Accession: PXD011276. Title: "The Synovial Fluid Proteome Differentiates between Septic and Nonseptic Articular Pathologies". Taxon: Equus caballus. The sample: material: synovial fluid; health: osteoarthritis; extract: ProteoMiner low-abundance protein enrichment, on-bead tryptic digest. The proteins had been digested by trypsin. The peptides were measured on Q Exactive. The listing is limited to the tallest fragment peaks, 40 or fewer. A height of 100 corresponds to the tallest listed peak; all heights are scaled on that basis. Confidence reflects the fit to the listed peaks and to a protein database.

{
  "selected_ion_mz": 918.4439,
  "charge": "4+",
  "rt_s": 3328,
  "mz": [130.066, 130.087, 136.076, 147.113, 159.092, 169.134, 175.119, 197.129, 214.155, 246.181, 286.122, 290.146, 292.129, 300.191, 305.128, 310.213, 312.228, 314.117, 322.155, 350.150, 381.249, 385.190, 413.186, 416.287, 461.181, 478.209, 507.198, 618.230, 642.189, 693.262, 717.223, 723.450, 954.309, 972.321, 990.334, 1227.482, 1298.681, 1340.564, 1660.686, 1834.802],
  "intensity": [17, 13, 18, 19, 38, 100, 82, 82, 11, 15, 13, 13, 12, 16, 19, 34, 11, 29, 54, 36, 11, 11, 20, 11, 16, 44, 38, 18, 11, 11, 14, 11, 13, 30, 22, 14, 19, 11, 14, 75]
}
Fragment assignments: 130.087 = y1-NH3, 136.076 = imm Y, 147.113 = y1, 246.181 = y2, 286.122 = a3, 314.117 = b3, 385.190 = a4, 413.186 = b4, 416.287 = y4, 723.450 = y7, 1298.681 = y12
Proposed sequence: C(+39.99)GLVPVLAENYETRPGSAC(+57.02)VDTPEEGYHAVAVVK
Est. probability: 0.40
Could also be: something else - 0.60
Measured neutral mass: 3669.746 Da